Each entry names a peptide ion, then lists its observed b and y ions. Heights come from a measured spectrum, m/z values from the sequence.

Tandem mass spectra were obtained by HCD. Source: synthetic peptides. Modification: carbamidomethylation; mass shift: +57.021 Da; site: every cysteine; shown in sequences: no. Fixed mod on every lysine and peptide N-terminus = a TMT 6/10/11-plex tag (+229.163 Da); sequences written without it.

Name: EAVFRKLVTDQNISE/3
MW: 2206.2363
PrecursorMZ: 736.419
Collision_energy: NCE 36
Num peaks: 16
148.060 182 y1
235.092 454 y2
359.213 91 b1
416.748 45 b5(2+)
430.250 68 b2
529.318 68 b3
595.377 45 b6(2+)
651.919 68 b7(2+)
676.387 45 b4
701.453 68 b8(2+)
751.977 45 b9(2+)
809.490 659 b10(2+)
873.519 250 b11(2+)
925.023 23 y14(2+)
930.541 999 b12(2+)
987.083 45 b13(2+)

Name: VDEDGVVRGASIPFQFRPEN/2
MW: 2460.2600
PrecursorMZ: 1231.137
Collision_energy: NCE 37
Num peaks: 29
329.239 85 b1
359.156 106 y3
444.266 223 b2
515.257 32 y4
573.308 85 b3
662.326 32 y5
688.335 414 b4
714.388 21 b12(2+)
745.357 74 b5
759.894 21 y13(2+)
762.915 21 b13(2+)
836.449 32 b14(2+)
844.425 106 b6
887.473 999 y16(2+)
900.478 64 b15(2+)
943.493 85 b7
944.987 74 y17(2+)
974.012 42 b16(2+)
1009.508 319 y18(2+)
1034.505 138 y8
1052.063 159 b17(2+)
1099.594 53 b8
1100.589 32 b18(2+)
1147.589 21 y9
1156.616 53 b9
1165.111 138 b19(2+)
1234.621 32 y10
1362.680 74 y12
1427.769 42 b12

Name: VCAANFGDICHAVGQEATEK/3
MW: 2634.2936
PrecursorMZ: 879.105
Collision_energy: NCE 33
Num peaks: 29
329.239 230 b1
376.276 909 y1
489.269 120 b2
505.318 230 y2
560.306 60 b3
606.366 240 y3
631.344 180 b4
649.849 310 y10(2+)
677.403 430 y4
729.864 70 y11(2+)
737.842 849 b11(2+)
745.386 200 b5
773.361 999 b12(2+)
786.406 70 y12(2+)
806.446 330 y5
822.895 430 b13(2+)
851.406 210 b14(2+)
892.455 180 b6
915.435 150 b15(2+)
934.504 250 y6
979.956 170 b16(2+)
991.526 909 y7
1064.503 589 b8
1090.594 430 y8
1154.038 90 y19(2+)
1161.631 280 y9
1177.587 260 b9
1298.690 100 y10
1337.618 310 b10

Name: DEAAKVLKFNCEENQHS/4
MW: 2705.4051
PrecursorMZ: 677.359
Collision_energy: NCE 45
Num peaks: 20
106.050 40 y1
243.109 999 y2
345.197 779 b1
474.240 539 b2
487.290 809 b5(2+)
514.999 559 b8(3+)
536.824 539 b6(2+)
545.277 370 b3
564.022 110 b9(3+)
593.366 350 b7(2+)
602.036 390 b10(3+)
616.314 280 b4
655.380 160 b11(3+)
698.394 310 b12(3+)
741.408 180 b13(3+)
771.995 50 b8(2+)
779.422 210 b14(3+)
973.572 110 b5
1072.640 80 b6
1185.724 70 b7

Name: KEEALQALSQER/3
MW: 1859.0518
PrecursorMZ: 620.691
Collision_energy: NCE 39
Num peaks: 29
175.119 829 y1
294.218 120 b1(2+)
304.162 70 y2
316.672 10 y5(2+)
358.739 330 b2(2+)
423.260 979 b3(2+)
432.220 70 y3
458.779 749 b4(2+)
515.321 529 b5(2+)
519.252 270 y4
579.350 999 b6(2+)
587.428 40 b1
614.869 779 b7(2+)
632.336 240 y5
671.411 170 b8(2+)
703.373 340 y6
714.927 80 b9(2+)
716.471 30 b2
778.956 10 b10(2+)
831.432 230 y7
843.477 130 b11(2+)
916.550 60 b4
944.516 90 y8
1015.553 100 y9
1029.635 50 b5
1144.596 40 y10
1157.693 20 b6
1228.730 10 b7
1273.638 40 y11

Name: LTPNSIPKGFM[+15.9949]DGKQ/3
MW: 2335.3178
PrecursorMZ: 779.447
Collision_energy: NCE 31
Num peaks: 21
147.076 98 y1
343.254 591 b1
444.302 774 b2
561.356 999 y3
655.416 394 b8(2+)
676.383 113 y4
683.927 113 b9(2+)
741.413 900 y9(2+)
742.430 422 b5
757.461 295 b10(2+)
797.955 56 y10(2+)
823.418 56 y5
830.978 56 b11(2+)
841.471 70 y11(2+)
855.514 436 b6
888.492 450 b12(2+)
898.492 42 y12(2+)
947.019 380 y13(2+)
997.543 169 y14(2+)
1027.508 84 y7
1481.819 98 y9

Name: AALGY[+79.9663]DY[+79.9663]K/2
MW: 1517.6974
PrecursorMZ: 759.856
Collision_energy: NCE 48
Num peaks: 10
301.207 999 b1
372.244 909 b2
376.276 240 y1
485.328 270 b3
542.350 180 b4
619.305 180 y2
734.332 60 y3
785.380 30 b5
900.407 100 b6
1034.383 20 y5

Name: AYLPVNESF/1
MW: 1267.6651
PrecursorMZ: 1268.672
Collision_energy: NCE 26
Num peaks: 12
301.207 50 b1
464.271 250 b2
496.204 20 y4
577.355 999 b3
674.407 40 b4
692.325 280 y6
773.476 230 b5
805.409 80 y7
887.519 130 b6
968.472 30 y8
1016.561 300 b7
1103.593 160 b8

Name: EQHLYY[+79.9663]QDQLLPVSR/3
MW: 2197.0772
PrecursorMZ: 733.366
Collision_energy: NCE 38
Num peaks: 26
175.119 240 y1
229.640 20 y4(2+)
262.151 110 y2
312.669 859 b3(2+)
359.213 150 b1
361.219 50 y3
369.211 629 b4(2+)
450.742 280 b5(2+)
458.272 999 y4
487.271 589 b2
571.356 390 y5
572.257 360 b6(2+)
624.330 979 b3
636.287 110 b7(2+)
684.440 280 y6
693.800 340 b8(2+)
737.414 370 b4
757.829 170 b9(2+)
812.499 270 y7
900.478 160 b5
927.526 210 y8
1055.584 130 y9
1143.507 40 b6
1298.614 100 y10
1386.593 20 b8
1461.677 40 y11